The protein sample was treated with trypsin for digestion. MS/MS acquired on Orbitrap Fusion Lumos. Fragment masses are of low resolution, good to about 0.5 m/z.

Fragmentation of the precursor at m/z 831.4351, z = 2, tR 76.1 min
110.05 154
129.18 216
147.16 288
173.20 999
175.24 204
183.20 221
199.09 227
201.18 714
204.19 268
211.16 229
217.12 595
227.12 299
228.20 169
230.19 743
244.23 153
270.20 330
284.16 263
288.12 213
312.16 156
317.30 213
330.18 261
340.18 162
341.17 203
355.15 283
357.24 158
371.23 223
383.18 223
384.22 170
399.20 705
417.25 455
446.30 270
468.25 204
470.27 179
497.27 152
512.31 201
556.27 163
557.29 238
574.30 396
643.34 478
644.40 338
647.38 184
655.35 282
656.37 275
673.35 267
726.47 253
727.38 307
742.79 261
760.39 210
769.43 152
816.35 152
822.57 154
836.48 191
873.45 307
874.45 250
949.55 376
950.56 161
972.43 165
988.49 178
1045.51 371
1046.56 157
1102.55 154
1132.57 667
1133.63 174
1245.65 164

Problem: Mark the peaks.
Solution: y1-18 129.18 | y1 147.16 | a2 173.20 | b2-18 183.20 | b2 201.18 | y2 204.19 | b3-18 270.20 | b3 288.12 | y3 317.30 | b4-18 399.20 | b4 417.25 | y4 446.30 | b5-18 512.31 | y5-17 557.29 | y5 574.30 | y6-18 655.35 | y6 673.35 | y7-17 769.43 | prec-18^2 822.57 | y8 873.45 | y9 988.49 | y10 1045.51 | y10 M+1 1046.56 | y11 1132.57 | y11 M+1 1133.63 | y12 1245.65

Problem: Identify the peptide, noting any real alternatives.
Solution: SISEISGDSLVQELGK [0.99]

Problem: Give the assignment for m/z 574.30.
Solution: The identity of the m/z 574.30 peak is y5: the last 5 residues (QELGK), charge 1+.

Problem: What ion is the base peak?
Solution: The signal at m/z 173.20 corresponds to a2, namely the first 2 residues (SI), charge 1+, minus CO.

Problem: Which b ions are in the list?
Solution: b2, b3 and b4.

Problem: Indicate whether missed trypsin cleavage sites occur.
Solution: There are none.